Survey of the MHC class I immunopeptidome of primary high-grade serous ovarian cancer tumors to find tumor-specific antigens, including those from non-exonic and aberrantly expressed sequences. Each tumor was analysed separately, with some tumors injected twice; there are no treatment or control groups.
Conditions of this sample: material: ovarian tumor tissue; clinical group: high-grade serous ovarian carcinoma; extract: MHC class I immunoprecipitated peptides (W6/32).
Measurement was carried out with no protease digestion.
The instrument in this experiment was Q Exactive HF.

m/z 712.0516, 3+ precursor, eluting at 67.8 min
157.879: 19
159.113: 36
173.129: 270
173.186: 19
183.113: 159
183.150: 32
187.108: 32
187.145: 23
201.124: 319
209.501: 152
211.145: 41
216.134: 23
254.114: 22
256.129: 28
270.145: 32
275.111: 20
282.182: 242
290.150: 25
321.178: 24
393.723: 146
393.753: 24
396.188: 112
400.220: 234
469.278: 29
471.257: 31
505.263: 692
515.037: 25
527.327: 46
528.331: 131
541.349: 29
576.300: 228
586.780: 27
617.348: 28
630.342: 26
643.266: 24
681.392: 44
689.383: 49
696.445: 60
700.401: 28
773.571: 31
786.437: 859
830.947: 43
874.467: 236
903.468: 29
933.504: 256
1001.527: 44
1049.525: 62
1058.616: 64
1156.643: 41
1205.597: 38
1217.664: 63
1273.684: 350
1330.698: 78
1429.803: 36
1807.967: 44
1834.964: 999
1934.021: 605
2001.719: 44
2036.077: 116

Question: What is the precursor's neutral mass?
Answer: 2133.133 Da, where the mass equals 3 times (m/z − 1.00728).

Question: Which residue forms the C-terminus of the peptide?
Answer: S, serine.

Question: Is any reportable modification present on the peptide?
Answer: Negative.

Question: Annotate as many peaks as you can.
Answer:
y3 +SKS: 321.178
y5 +PS: 505.263
y6 +A: 576.300
y7 +L: 689.383
y8 +P: 786.437
y8²⁺: 393.723
y9 +F: 933.504
y13: 1273.684
y17²⁺: 830.947
y18²⁺ +S: 874.467
y19 +S: 1834.964
y20 +V: 1934.021
b2 +VT: 201.124
y2-H2O: 216.134
b2-H2O: 183.113
b3-H2O: 282.182
b14-H2O: 1330.698
a2: 173.129
VS-CO internal: 159.113
PL-CO internal: 183.150
VS internal: 187.108
PL internal: 211.145
APS internal: 256.129
PSSK internal: 400.220

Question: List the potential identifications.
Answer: {"VTVSSASTKGPSVFPLAPSSKS": 0.99}

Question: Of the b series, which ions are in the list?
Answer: b2.